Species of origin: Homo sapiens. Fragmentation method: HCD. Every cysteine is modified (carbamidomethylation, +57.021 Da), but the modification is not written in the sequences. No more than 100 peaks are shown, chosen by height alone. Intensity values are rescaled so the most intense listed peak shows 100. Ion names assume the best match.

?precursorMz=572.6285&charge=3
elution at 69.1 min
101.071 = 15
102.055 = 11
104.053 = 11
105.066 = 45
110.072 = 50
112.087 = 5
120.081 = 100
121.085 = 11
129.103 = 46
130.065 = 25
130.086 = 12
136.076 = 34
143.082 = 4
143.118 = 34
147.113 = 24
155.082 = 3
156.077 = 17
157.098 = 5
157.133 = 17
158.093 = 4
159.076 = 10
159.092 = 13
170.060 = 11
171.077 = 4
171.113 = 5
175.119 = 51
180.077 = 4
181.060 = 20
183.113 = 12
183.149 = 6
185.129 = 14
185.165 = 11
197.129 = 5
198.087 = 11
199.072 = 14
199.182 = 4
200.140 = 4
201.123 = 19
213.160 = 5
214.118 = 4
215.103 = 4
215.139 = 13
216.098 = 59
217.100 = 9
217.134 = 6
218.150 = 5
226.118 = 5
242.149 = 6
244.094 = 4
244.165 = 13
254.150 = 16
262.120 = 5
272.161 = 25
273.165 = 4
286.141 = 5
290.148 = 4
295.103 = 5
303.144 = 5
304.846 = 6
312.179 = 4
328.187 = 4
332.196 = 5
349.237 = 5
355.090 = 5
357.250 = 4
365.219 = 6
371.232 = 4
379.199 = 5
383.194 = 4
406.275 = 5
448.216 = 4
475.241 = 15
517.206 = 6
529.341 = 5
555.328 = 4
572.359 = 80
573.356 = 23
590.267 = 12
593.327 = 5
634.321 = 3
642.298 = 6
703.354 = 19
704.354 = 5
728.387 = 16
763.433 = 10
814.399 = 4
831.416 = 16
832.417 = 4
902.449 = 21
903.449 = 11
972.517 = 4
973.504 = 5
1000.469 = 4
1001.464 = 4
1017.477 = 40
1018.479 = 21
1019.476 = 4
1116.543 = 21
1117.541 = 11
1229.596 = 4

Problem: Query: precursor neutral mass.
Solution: The expression (m/z − 1.00728) × 3 evaluates to 1714.864 Da.

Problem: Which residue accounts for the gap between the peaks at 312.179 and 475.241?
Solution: Here the gap is 163.062, a match for tyrosine (Y) with its residue mass of 163.063.

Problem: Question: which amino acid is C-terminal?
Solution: R = arginine.

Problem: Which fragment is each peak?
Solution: y1 175.119, y2 312.179, y3 475.241, y4 590.267, y5 703.354, y6 831.416, y7 902.449, y8 1017.477, y9 1116.543, b2 216.098, y1-17 158.093, b2-18 198.087, b2-17 199.072, LSA-18 internal 254.150, LSA internal 272.161, VDA internal 286.141, LVD internal 328.187, SALV internal 371.232, imm(Q) 101.071, imm(H) 110.072, imm(R-17) 112.087, imm(Y) 136.076, b2+i 217.100, LSA internal+i 273.165, y5+i 704.354, y6+i 832.417, y7+i 903.449, y8+i 1018.479, y8+2i 1019.476, y9+i 1117.541

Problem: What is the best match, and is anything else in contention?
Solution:
1) SQLSALVDAQLDYHR: 99%

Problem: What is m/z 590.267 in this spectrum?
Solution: Peak at m/z 590.267, assigned y4: the last 4 residues (DYHR), charge 1+.

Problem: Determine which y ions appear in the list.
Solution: y1, y2, y3, y4, y5, y6, y7, y8 and y9.